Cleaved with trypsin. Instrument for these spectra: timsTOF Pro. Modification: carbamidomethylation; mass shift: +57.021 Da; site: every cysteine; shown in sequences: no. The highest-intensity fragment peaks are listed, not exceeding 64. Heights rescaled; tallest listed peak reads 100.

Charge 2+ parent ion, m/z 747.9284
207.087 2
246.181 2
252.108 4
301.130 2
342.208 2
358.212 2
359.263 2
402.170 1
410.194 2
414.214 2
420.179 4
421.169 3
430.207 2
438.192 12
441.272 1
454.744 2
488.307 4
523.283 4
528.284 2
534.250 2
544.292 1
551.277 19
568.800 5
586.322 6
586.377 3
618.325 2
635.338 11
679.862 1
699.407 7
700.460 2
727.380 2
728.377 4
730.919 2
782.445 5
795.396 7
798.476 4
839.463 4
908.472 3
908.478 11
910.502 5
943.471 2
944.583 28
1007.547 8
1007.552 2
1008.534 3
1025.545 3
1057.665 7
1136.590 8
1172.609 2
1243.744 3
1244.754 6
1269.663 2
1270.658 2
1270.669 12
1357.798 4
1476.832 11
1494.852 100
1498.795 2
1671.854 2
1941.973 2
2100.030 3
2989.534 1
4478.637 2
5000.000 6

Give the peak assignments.
246.181 (y2 +VK), 359.263 (y3 +L), 488.307 (y4 +E), 700.460 (y6 +IV), 944.583 (y8 +PF), 1057.665 (y9 +L), 1243.744 (y10 +W), 1357.798 (y11 +N), 252.108 (b2 +HN), 438.192 (b3 +W), 551.277 (b4 +L), 795.396 (b6 +PF), 908.478 (b7 +I), 454.744 (b7++), 1007.547 (b8 +V), 1136.590 (b9 +E), 568.800 (b9++), 420.179 (b3-H2O), 421.169 (b3-NH3), 534.250 (b4-NH3), 410.194 (a3), 1494.852 (prec), 358.212 (internal-LPF), 414.214 (internal-NWL), 441.272 (internal-VELV), 544.292 (internal-WLPF), 586.322 (internal-PFIVE), 699.407 (internal-PFIVEL)

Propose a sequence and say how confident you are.
HNWLPFIVELVK [very high, 99%]

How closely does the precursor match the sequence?
The mass error is +1.9 ppm, as the calculated m/z is 747.9270.

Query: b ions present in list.
b2, b3, b4, b6, b7, b8 and b9.

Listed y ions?
y2, y3, y4, y6, y8, y9, y10 and y11.